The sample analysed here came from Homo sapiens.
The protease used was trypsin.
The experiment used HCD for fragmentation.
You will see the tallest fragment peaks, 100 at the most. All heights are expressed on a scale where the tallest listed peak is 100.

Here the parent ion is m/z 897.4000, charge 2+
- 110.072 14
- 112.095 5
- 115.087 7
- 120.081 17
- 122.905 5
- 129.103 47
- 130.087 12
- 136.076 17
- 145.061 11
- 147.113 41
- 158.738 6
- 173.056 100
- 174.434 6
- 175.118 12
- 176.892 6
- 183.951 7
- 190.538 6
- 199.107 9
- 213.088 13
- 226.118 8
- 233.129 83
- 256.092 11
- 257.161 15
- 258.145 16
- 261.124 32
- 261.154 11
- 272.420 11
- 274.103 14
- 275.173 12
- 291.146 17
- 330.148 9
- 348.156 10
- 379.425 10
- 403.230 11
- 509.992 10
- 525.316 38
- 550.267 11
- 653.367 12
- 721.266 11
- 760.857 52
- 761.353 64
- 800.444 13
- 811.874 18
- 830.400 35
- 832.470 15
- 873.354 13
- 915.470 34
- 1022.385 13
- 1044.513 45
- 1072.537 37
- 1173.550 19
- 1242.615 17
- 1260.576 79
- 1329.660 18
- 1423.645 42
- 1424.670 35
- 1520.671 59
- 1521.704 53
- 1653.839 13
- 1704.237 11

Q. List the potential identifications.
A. [+43.0058]-ETPYSEEDFQHLQK
Estimated confidence: near certain, 99%

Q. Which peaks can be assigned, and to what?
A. immonium H = 110.072; immonium F = 120.081; y1-H2O = 129.103; y1-NH3 = 130.087; immonium Y = 136.076; a1 = 145.061; y1 = 147.113; b1 = 173.056; int. TP = 199.107; int. PY-CO = 233.129; b2-H2O = 256.092; y2-H2O = 257.161; y2-NH3 = 258.145; int. PY = 261.124; b2 = 274.103; y2 = 275.173; int. PYS-H2O = 330.148; int. PYS = 348.156; y4 = 525.316; int. PYSEED = 721.266; y12^2 = 760.857; y12^2+i = 761.353; y6 = 800.444; y7 = 915.470; y8 = 1044.513; y9 = 1173.550; y11 = 1423.645

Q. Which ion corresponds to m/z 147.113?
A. Identity of m/z 147.113: y1 - the last residue (K), charge 1+.

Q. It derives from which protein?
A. Protein MIS12 homolog (MIS12, Q9H081), residues 106 to 119.

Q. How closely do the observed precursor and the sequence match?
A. The m/z calculates to 897.4025, so the error is -2.8 ppm.

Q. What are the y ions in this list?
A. y1, y2, y4, y6, y7, y8, y9, y11 and y12.